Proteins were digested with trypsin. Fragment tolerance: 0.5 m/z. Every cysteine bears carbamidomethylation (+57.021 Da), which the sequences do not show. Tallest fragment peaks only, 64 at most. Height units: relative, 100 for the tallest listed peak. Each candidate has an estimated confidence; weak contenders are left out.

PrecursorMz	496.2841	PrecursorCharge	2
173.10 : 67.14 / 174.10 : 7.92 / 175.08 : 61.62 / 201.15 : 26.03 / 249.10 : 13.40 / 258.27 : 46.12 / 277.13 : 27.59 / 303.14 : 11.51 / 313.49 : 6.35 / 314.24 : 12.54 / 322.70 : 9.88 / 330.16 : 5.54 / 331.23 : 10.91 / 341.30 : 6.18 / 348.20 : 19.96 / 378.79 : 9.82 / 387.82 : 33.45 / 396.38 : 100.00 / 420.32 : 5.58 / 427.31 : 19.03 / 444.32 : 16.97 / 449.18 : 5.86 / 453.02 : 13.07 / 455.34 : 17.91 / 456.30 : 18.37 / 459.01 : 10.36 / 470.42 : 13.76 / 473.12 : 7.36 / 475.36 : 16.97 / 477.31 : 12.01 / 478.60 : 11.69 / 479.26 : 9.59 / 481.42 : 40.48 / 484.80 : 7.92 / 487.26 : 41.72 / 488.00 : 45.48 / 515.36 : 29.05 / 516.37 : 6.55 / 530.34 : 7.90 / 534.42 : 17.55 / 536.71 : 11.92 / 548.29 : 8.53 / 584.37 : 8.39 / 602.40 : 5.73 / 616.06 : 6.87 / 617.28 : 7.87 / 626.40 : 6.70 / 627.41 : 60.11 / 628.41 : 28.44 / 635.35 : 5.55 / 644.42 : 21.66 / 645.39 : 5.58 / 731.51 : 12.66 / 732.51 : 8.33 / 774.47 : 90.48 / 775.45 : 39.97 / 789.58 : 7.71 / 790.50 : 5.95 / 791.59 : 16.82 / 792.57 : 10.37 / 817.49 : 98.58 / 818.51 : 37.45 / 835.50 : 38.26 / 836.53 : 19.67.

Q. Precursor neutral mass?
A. The m/z less the proton mass (1.00728), all multiplied by 2, is 990.554 Da.

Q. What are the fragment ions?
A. 175.08 y_1, 331.23 y_2, 444.32 y_3, 515.36 y_4, 258.27 y_4^2, 644.42 y_5, 322.70 y_5^2, 791.59 y_6, 396.38 y_6^2, 453.02 y_7^2, 201.15 b_2, 348.20 b_3, 477.31 b_4, 548.29 b_5, 817.49 b_7, 314.24 y_2-NH3, 427.31 y_3-NH3, 626.40 y_5-H2O, 330.16 b_3-H2O, 530.34 b_5-H2O, 173.10 a_2, 449.18 a_4, 487.26 precursor-H2O^2, 516.37 y_4 iso1, 645.39 y_5 iso1, 792.57 y_6 iso1, 818.51 b_7 iso1

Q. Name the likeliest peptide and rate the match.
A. {"SLFEALRR": "confident"}